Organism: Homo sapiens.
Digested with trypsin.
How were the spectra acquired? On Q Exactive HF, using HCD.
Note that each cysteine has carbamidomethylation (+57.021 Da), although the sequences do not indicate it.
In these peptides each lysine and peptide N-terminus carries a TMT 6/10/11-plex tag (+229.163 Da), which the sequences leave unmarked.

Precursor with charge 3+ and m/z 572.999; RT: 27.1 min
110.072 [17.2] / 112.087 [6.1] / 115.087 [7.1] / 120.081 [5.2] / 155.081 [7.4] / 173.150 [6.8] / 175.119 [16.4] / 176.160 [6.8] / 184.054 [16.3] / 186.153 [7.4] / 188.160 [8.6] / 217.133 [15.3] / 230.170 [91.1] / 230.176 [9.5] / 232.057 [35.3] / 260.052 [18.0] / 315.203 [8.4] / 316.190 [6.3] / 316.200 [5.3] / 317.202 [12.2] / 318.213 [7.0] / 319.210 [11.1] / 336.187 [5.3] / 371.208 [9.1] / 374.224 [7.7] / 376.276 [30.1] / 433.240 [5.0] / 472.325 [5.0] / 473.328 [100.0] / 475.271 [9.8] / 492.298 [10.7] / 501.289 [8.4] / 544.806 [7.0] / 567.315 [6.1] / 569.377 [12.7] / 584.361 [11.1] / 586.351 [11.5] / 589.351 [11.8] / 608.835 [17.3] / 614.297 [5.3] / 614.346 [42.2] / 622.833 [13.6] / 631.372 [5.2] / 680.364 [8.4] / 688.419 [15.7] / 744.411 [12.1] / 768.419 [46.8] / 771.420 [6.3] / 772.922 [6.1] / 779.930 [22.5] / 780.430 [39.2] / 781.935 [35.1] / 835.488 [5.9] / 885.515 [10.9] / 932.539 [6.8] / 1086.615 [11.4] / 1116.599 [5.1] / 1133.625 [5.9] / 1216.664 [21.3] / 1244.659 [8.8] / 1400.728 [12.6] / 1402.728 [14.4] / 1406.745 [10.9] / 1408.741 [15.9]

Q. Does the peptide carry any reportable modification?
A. No, none to report.

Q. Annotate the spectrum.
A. 376.276 is y1, 473.328 is y2, 688.419 is y4, 835.488 is y5, 932.539 is y6, 1086.615 is y8, 317.202 is b1, 374.224 is b2, 475.271 is b3, 631.372 is b4, 316.190 is b4++, 1116.599 is b9, 1244.659 is b10, 622.833 is b10++, 584.361 is y3-NH3, 614.346 is b4-NH3, 768.419 is b6-NH3, 433.240 is b7-NH3++, 1216.664 is a10, 614.297 is int. PGPFSQ, 112.087 is Imm-R-NH3, 120.081 is Imm-F, 230.170 is tag ion

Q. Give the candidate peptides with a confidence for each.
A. SGTRPGPFSQPK
Confidence in the match: very high

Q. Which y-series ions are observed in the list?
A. y1, y2, y4, y5, y6 and y8.